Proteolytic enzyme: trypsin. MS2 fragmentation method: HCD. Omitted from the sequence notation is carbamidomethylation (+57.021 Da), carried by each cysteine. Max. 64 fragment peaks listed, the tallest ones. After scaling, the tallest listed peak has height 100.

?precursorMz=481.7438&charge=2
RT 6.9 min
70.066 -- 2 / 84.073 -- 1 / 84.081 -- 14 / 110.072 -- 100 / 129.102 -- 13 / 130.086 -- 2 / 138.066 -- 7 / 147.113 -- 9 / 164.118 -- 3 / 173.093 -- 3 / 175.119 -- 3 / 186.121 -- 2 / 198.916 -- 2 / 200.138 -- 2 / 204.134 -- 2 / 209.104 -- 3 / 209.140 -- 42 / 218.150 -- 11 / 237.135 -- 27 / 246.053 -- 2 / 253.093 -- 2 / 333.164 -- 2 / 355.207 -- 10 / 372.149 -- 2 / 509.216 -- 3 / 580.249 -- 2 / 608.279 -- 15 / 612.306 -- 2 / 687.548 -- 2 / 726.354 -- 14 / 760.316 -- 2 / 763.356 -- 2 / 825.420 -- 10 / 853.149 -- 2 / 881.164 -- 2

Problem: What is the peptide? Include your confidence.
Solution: HVNEQHAK
Conf.: almost certain, 99%

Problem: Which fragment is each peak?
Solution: 84.081 imm K-17; 110.072 imm H; 129.102 y1-18; 130.086 y1-17; 147.113 y1; 200.138 y2-18; 209.104 internal HA; 209.140 a2; 218.150 y2; 237.135 b2; 333.164 b3-18; 355.207 y3; 372.149 internal NEQ; 608.279 b5; 612.306 y5; 726.354 y6; 825.420 y7

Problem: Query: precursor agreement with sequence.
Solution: Calc. m/z 481.7438, error +0.1 ppm.